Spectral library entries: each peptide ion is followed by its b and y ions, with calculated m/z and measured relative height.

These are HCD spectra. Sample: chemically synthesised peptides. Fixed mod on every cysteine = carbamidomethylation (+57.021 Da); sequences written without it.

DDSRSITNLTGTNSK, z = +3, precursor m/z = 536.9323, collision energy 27
147.11 1 y1
231.06 5 b2
234.14 3 y2
304.16 7 y6(2+)
348.19 5 y3
360.70 4 y7(2+)
388.18 6 b7(2+)
445.20 10 b8(2+)
449.24 5 y4
501.75 13 b9(2+)
506.26 75 y5
552.27 9 b10(2+)
561.23 4 b5
607.30 100 y6
674.31 20 b6
689.87 7 y13(2+)
720.39 16 y7
775.36 17 b7
834.43 10 y8
889.40 56 b8
935.48 2 y9
1002.49 11 b9

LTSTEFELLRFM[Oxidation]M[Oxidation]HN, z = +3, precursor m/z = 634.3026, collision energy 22
133.06 2 y1
215.14 29 b2
434.18 1 y6(2+)
532.26 1 b5
547.27 1 y8(2+)
611.79 3 y9(2+)
685.32 11 y10(2+)
749.84 9 y11(2+)
800.37 12 y12(2+)
843.88 100 y13(2+)
884.92 1 b14(2+)
894.41 26 y14(2+)

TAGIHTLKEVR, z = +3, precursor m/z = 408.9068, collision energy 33
173.09 26 b2
175.12 100 y1
230.11 6 b3
274.19 58 y2
373.23 4 y6(2+)
403.23 23 y3
441.76 68 y7(2+)
480.26 4 b5
498.30 5 y8(2+)
526.81 45 y9(2+)
531.32 37 y4
562.33 35 y10(2+)
644.41 53 y5
745.46 98 y6
882.52 23 y7

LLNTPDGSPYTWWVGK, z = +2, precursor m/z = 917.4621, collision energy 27
147.11 3 y1
204.13 28 y2
227.18 30 b2
303.20 18 y3
341.22 30 b3
442.27 35 b4
489.28 27 y4
654.35 1 b6
675.36 11 y5
696.83 42 y12(2+)
747.36 15 y13(2+)
776.41 8 y6
798.40 6 b8
804.38 3 y14(2+)
860.92 2 y15(2+)
939.47 2 y7
1036.53 38 y8
1123.56 5 y9
1159.56 1 b11
1180.58 13 y10
1295.61 8 y11
1345.64 2 b12
1392.66 100 y12
1493.71 10 y13
1531.72 1 b13
1607.75 6 y14
1630.79 1 b14

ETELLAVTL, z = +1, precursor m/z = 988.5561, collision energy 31
231.10 35 b2
360.14 100 b3
473.22 73 b4
586.31 41 b5
657.35 72 b6
756.41 14 b7

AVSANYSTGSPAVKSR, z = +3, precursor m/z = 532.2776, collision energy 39
171.11 43 b2
175.12 20 y1
258.14 18 b3
262.15 17 y2
329.21 35 y6(2+)
372.72 7 y7(2+)
390.25 20 y3
401.23 9 y8(2+)
451.76 13 y9(2+)
489.31 17 y4
495.27 13 y10(2+)
560.35 17 y5
576.80 12 y11(2+)
657.40 100 y6
712.86 4 y14(2+)
744.44 21 y7
801.46 75 y8
902.51 58 y9
989.54 94 y10
1152.60 16 y11
1266.64 5 y12